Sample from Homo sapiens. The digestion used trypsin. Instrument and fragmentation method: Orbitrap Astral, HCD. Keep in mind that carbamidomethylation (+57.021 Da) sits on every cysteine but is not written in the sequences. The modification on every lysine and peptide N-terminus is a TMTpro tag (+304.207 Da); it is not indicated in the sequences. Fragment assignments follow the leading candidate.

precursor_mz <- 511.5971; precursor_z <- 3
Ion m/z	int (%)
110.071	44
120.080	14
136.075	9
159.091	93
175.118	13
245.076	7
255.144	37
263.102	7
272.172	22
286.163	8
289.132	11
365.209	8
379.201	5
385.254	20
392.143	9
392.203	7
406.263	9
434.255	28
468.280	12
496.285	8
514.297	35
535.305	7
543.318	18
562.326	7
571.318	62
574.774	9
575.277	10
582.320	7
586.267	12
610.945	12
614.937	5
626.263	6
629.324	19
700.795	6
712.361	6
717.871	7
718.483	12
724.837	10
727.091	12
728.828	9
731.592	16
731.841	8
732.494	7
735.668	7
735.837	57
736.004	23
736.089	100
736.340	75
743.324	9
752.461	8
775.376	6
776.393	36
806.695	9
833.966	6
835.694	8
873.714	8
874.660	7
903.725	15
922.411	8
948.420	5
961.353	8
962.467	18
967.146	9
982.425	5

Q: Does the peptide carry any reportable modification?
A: No modification to report.

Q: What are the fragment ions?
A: Imm-H (110.071), Imm-F (120.080), Imm-W (159.091), y1 (175.118), internal DE (245.076), y2-NH3 (255.144), internal FD (263.102), y2 (272.172), b2++ (286.163), b3++ (379.201), y3 (385.254), internal FDE (392.143), a1 (406.263), b1 (434.255), y4-H2O (496.285), y4 (514.297), a2 (543.318), b2 (571.318), b6++ (574.774), b6++ iso1 (575.277), y5 (629.324), y6 (776.393), y7 (962.467)

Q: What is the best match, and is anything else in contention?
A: EHWFDELPR
Conf.: very high

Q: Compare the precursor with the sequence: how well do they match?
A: The error is -3.2 ppm relative to the theoretical m/z of 511.5987.

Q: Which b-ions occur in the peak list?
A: b1, b2, b3 and b6.